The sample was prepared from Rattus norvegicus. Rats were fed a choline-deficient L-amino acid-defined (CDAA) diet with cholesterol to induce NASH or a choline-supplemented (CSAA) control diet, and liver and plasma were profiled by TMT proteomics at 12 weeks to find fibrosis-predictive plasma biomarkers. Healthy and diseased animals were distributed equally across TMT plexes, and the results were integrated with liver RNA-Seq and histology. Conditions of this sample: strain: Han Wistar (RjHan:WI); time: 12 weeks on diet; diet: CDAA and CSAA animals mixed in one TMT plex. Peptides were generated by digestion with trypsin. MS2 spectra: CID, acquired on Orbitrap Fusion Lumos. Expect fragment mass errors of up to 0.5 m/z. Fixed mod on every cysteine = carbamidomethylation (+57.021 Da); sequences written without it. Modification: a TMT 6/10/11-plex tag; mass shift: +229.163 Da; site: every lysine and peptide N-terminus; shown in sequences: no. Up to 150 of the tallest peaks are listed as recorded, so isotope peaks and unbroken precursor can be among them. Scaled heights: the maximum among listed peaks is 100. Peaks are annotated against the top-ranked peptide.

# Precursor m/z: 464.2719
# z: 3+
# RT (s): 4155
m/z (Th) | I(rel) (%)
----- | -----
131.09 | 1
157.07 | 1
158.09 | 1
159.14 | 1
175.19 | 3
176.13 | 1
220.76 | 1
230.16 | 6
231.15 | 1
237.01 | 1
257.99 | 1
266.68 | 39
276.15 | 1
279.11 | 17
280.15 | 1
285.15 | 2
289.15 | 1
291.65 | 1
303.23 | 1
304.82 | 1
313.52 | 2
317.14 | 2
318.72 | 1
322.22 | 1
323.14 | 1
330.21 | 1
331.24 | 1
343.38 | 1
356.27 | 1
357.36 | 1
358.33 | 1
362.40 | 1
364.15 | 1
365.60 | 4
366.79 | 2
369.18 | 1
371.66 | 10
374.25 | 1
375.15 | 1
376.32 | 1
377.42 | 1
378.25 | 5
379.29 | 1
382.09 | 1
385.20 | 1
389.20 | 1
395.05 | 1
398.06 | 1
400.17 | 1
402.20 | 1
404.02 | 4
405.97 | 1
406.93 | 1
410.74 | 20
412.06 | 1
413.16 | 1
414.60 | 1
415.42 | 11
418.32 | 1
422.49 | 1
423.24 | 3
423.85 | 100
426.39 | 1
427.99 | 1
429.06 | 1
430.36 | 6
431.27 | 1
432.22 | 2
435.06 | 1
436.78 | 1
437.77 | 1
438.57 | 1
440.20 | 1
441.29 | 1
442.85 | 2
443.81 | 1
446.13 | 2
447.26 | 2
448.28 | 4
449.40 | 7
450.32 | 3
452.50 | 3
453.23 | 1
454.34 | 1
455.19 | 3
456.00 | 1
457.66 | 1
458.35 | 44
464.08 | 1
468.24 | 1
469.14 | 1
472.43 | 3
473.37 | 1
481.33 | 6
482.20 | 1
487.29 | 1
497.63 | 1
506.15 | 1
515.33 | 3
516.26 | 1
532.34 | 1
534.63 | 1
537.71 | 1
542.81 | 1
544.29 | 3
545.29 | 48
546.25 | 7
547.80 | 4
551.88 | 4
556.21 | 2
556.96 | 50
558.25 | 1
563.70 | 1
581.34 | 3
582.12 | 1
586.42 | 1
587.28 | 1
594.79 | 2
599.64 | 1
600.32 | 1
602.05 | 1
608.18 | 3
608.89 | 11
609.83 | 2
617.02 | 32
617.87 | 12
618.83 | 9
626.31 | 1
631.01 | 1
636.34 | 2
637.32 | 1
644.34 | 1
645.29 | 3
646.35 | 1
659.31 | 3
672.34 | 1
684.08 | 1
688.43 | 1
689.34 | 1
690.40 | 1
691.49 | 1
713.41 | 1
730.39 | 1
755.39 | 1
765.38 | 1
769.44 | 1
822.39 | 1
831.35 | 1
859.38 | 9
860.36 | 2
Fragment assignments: 175.19 y1 +R, 423.85 y5++, 659.31 b4, 608.89 b7++ +AKE, 415.42 y5-H2O++, 458.35 prec-H2O+++
Ranking: {"SVQDAKER": "highly likely, 90%"}
PTMs: only the fixed ones | Chemical formula: C53[13C]8H105N15[15N]2O19 | Calculated monoisotopic mass: 1389.7982 Da | Precursor mass error: -3.1 ppm | Intensity explained: 28% | Cleavages seen: 3 of 7 | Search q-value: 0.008 | Protein match: Protein SHQ1 homolog (Shq1, B4F784) | Residues: 590-597 | Organism: Rattus norvegicus